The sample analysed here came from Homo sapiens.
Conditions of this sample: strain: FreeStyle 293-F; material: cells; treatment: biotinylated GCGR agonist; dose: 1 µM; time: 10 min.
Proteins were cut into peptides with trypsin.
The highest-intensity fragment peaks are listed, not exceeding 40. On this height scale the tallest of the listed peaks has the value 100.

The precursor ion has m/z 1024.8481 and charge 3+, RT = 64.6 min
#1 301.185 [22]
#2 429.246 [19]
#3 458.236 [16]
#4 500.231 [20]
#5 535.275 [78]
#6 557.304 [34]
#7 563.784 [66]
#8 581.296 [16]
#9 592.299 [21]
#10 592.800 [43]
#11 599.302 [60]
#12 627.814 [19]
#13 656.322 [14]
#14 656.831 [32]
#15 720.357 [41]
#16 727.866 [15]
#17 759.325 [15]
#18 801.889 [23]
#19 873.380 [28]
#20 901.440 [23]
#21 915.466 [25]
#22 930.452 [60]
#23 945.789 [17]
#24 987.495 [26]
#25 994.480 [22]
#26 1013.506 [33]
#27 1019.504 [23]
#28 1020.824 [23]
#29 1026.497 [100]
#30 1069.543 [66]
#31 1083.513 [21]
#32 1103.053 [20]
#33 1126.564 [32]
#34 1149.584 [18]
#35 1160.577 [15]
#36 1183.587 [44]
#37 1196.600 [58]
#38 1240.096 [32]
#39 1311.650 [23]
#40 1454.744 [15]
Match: [Carbamidomethyl]-EWTAKVEAIQSGSNYAYLEQLESLSAK [speculative, 35%]
Precursor neutral mass: 3071.522 Da
Assigned peaks: 930.452 y17 2+; 994.480 y18 2+; 901.440 b7; 429.246 y8-H2O 2+; 987.495 y9-NH3; 1196.600 b10-NH3; 1026.497 b18-NH3 2+; 301.185 int(TAK)